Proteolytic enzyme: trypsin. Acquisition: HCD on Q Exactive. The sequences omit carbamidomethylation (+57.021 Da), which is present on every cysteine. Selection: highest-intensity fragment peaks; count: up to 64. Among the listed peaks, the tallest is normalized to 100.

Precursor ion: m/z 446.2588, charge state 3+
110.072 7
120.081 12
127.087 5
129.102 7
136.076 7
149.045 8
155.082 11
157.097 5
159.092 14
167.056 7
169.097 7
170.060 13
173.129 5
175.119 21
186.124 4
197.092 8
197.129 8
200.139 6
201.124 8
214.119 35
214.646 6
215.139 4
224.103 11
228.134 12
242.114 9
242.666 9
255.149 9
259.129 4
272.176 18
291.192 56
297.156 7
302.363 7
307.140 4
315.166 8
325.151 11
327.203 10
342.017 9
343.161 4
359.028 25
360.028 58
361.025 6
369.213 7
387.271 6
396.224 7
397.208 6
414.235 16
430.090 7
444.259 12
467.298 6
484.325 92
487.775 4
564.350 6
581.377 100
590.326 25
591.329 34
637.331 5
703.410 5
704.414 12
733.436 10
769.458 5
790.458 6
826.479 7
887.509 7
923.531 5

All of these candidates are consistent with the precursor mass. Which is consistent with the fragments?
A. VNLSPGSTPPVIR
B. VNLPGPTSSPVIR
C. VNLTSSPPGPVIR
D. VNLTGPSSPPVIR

VNLSPGSTPPVIR (A). Matches among the b and y ions: 12 for A, 6 for B, 6 for C and 8 for D.

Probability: 99%
Marked peaks:
- 127.087: internal-PG-CO
- 155.082: internal-PG
- 173.129: internal-LS-CO
- 175.119: y1
- 186.124: a2
- 197.092: b2-NH3
- 197.129: internal-PV
- 200.139: internal-NL-CO
- 201.124: internal-LS
- 214.119: b2
- 224.103: internal-SPG-H2O
- 228.134: internal-NL
- 242.114: internal-SPG
- 242.666: y4²⁺
- 291.192: y5²⁺
- 297.156: internal-NLS-H2O
- 315.166: internal-NLS
- 327.203: b3
- 343.161: internal-PGST
- 387.271: y3
- 396.224: b4-H2O
- 397.208: b4-NH3
- 414.235: b4
- 467.298: y4-NH3
- 484.325: y4
- 564.350: y5-NH3
- 581.377: y5
- 637.331: b7-H2O
- 769.458: y7
- 826.479: y8
- 923.531: y9